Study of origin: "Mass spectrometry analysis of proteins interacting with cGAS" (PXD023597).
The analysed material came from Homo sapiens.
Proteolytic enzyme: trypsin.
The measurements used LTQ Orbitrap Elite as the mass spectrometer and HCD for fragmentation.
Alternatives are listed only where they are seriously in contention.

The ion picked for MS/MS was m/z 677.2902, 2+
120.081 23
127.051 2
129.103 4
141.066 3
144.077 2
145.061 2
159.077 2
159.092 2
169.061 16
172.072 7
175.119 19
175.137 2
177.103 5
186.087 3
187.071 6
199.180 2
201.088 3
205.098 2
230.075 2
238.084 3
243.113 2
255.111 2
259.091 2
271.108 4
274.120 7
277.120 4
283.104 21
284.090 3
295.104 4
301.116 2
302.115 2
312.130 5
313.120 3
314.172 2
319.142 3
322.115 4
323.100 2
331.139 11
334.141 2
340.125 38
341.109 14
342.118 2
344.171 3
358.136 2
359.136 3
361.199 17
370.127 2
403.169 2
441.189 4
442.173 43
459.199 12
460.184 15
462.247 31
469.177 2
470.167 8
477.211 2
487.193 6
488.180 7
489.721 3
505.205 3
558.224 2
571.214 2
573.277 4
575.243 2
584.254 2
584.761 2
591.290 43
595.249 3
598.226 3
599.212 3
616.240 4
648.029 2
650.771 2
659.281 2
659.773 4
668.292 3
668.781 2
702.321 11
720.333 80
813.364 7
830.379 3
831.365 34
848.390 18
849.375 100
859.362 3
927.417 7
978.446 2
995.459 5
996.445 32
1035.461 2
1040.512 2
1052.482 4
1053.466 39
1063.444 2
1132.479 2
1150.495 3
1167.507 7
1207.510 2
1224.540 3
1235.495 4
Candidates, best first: {"EGNGFQ(deam)EETWR": 0.99}
Mass error: +1.9 ppm
Explained intensity: 71%
Protein: Cyclic GMP-AMP synthase (CGAS, Q8N884)
Organism: Homo sapiens
Measured neutral mass: 1352.566 Da
Order not shown by the fragments: none
Fragment annotation:
y6 849.38
y5 720.33
y4 591.29
y8 1053.47
b4-H2O 340.13
y6-H2O 831.37
y7 996.45
y3 462.25
immonium F 120.08
b3-H2O 283.10
y1 175.12
y2 361.20
b2-H2O 169.06
b4-NH3 341.11
y5-H2O 702.32
y9 1167.51
b5-NH3 488.18
int. GN 172.07
b2 187.07
b5-H2O 487.19
int. GF-CO 177.10
int. FQ(deam) 277.12
b6-H2O 616.24
y4-H2O 573.28
b3-NH3 284.09
y7-H2O++ 489.72
int. NGF 319.14
y10 1224.54
y2-NH3 344.17
b5 505.21
a2 159.08
b4 358.14
b3 301.12
a5 477.21
int. GF 205.10
y10-NH3 1207.51
p-NH3++ 668.78
y9++ isotope 584.76
y8-H2O 1035.46
int. Q(deam)E 259.09
y9++ 584.25
int. GN-CO 144.08
int. GFQ(deam) 334.14
immonium W 159.09